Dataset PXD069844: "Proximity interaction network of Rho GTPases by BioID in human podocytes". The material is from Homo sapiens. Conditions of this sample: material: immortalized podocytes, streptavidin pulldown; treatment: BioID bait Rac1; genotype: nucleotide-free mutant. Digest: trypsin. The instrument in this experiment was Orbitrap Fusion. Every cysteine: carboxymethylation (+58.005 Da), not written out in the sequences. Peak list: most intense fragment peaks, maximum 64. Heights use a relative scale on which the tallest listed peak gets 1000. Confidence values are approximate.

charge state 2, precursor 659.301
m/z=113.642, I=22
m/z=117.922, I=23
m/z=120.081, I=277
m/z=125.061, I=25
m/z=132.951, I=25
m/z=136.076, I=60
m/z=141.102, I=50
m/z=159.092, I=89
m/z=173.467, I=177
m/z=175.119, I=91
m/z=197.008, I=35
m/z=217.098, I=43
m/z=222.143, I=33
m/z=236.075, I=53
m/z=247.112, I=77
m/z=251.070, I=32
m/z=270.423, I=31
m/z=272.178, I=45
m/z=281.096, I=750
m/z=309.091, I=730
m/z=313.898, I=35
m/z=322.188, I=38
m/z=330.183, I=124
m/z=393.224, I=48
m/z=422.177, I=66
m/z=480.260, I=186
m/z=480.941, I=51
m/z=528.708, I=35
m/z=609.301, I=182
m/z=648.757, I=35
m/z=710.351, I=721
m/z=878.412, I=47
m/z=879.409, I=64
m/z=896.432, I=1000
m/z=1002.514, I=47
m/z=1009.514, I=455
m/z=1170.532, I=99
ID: FCIWTESAFR
Confidence: near certain
Modified residues: only the fixed ones; Calculated mass: 1316.5860 Da; Explained intensity: 82%; Bond coverage: 9 of 9; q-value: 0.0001; Neutral mass: 1316.587 Da; Order not fixed by the main ion series: none
Assigned peaks:
175.119 y1
322.188 y2
393.224 y3
480.260 y4
609.301 y5
710.351 y6
896.432 y7
1009.514 y8
1170.532 y9
309.091 b2
422.177 b3
878.412 y7-18
879.409 y7-17
281.096 a2
120.081 F immonium
159.092 W immonium